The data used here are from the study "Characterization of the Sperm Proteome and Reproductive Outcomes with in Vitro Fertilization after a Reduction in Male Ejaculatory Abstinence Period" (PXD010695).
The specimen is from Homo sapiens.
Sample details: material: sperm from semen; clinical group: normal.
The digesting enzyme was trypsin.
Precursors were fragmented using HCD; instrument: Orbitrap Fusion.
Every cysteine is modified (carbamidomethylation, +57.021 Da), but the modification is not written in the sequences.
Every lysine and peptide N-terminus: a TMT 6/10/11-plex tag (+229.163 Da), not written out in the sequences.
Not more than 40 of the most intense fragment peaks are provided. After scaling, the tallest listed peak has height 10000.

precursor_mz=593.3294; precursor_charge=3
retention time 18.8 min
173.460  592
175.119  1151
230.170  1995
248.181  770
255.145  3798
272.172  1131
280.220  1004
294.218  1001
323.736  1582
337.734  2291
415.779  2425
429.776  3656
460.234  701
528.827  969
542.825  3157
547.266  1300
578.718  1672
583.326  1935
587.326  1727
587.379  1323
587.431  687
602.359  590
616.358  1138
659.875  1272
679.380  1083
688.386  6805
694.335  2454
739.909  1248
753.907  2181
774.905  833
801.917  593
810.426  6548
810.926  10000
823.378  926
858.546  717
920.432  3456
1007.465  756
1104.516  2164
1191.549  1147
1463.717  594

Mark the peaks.
175.119  y1 +R
272.172  y2 +P
460.234  y4 +GM
547.266  y5 +S
694.335  y6 +F
823.378  y7 +E
920.432  y8 +P
1007.465  y9 +S
1104.516  y10 +P
1191.549  y11 +S
587.431  b1 +K
294.218  b1++
337.734  b2++ +S
858.546  b4 +PS
429.776  b4++
542.825  b6++ +PE
616.358  b7++ +F
659.875  b8++ +S
688.386  b9++ +G
753.907  b10++ +M
255.145  y2-NH3
679.380  b9-H2O++
587.326  precursor-H2O+++
230.170  intact tag

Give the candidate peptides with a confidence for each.
KSPSPEFSGMPR
Probability correct: 0.99